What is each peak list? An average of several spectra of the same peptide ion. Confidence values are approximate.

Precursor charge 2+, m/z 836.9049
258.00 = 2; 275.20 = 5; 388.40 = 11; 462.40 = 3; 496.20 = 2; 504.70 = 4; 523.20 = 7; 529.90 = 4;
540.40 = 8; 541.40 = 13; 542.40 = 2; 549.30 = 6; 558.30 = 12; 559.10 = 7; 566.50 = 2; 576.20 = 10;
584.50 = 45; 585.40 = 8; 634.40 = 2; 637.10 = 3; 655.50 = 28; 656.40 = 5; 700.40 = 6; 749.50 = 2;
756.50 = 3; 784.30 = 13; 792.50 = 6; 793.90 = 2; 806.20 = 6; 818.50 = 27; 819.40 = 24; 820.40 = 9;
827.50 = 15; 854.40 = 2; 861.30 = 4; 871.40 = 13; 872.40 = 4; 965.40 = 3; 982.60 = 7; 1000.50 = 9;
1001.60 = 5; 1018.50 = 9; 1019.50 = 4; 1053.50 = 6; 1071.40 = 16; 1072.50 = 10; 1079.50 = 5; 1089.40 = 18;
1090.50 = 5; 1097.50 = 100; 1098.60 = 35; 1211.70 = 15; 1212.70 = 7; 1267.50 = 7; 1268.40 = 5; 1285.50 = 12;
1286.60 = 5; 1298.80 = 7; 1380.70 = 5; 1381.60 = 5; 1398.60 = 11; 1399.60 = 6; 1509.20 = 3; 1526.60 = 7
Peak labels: 275.20 -> y2 +QK, 388.40 -> y3 +I, 584.50 -> y5 +PV, 655.50 -> y6 +A, 871.40 -> y8 +SE, 1000.50 -> y9 +E, 1097.50 -> y10 +P, 549.30 -> y10(2+), 1211.70 -> y11 +N, 1298.80 -> y12 +S, 700.40 -> y13(2+) +T, 576.20 -> b6, 1018.50 -> b10, 1089.40 -> b11 +A, 1285.50 -> b13 +PV, 1398.60 -> b14 +I, 1526.60 -> b15 +Q, 258.00 -> y2-17, 854.40 -> y8-17, 982.60 -> y9-18, 1079.50 -> y10-18, 558.30 -> b6-18, 1071.40 -> b11-18, 1267.50 -> b13-18, 1380.70 -> b14-18, 861.30 -> a9, 784.30 -> y7 or b8-18, 585.40 -> y5 isotope, 1001.60 -> y9 isotope, 1019.50 -> b10 isotope, 1072.50 -> b11-18 isotope, 1090.50 -> b11 isotope, 1098.60 -> y10 isotope, 1212.70 -> y11 isotope, 1286.60 -> b13 isotope
Best hit: GTDTSNPESEAPVIQK [secure]
Chemical formula: C69H113N19O29
Explained intensity: 71%
Protein: Ribosome biogenesis protein nsa1 (nsa1, O94698)
Stretches of unproven order: G1-D3, S9-E10, P12-V13

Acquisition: Species: Schizosaccharomyces pombe. Fragmentation = CID. Low-resolution MS/MS; allow 0.5 m/z on fragment masses.